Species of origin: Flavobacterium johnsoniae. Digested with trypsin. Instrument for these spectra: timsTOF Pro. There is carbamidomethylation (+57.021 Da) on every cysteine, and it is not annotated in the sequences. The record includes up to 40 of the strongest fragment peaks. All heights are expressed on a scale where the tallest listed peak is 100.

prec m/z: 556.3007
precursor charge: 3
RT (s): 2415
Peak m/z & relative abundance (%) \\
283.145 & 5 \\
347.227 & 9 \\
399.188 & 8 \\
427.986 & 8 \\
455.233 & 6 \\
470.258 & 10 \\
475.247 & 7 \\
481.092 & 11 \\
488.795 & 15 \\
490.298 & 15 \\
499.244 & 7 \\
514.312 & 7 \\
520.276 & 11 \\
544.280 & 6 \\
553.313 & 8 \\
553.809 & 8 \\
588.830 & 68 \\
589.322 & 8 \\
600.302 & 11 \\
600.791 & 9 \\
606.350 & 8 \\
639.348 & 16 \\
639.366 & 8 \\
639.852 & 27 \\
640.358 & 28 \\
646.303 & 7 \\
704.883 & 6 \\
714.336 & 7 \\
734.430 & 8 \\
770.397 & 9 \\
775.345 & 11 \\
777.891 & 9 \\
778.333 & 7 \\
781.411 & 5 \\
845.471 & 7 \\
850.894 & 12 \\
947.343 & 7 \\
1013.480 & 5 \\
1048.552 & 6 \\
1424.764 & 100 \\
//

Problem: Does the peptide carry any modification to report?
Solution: None to report.

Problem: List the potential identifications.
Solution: EIFTAELEKTETKK
Probability correct: 99%

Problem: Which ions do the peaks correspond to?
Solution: 488.795 -> y8^2; 544.280 -> b5-18; 553.313 -> y9^2; 588.830 -> y10^2; 589.322 -> y5-17; 606.350 -> y5; 639.348 -> y11^2; 734.430 -> y6; 845.471 -> y7-18; 1424.764 -> y12

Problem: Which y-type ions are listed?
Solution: y5, y6, y8, y9, y10, y11 and y12.

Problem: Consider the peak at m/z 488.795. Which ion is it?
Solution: The ion observed at m/z 488.795 is y8^2. It represents the last 8 residues (LEKTETKK), charge 2+.

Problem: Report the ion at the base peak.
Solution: Peak m/z 1424.764 -> y12: the last 12 residues (FTAELEKTETKK), charge 1+.

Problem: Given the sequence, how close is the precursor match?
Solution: Compared with the calculated m/z (556.3014), the error amounts to -1.3 ppm.